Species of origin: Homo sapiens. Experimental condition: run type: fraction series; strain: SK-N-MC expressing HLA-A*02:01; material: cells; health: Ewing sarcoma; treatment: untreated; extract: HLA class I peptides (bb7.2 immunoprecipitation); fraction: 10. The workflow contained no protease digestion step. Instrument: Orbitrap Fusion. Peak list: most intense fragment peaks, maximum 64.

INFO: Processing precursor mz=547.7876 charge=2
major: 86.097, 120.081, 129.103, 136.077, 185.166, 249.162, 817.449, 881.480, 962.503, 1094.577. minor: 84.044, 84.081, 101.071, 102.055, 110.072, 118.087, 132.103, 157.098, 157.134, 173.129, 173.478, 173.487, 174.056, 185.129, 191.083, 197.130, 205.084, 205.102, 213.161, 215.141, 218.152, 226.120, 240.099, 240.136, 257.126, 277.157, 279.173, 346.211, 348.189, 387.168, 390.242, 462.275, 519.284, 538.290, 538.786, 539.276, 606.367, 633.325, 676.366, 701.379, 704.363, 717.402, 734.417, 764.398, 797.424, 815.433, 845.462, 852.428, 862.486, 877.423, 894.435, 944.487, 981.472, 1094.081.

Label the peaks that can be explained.
218.152 y2 +KA, 346.211 y3 +Q, 606.367 y5 +FL, 734.417 y6 +Q, 862.486 y7 +Q, 877.423 b7, 717.402 y6-NH3, 845.462 y7-NH3, 205.102 a2, 538.786 precursor-H2O++, 539.276 precursor-NH3++, 1094.577 precursor, 84.044 imm Q-NH3, 84.081 imm K-NH3, 86.097 imm L/I, 101.071 imm Q, 120.081 imm F

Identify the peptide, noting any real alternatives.
TMQQFLQKA
Estimated probability: 99%

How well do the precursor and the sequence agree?
The calculated m/z equals 547.7868; accordingly, the error equals +1.5 ppm.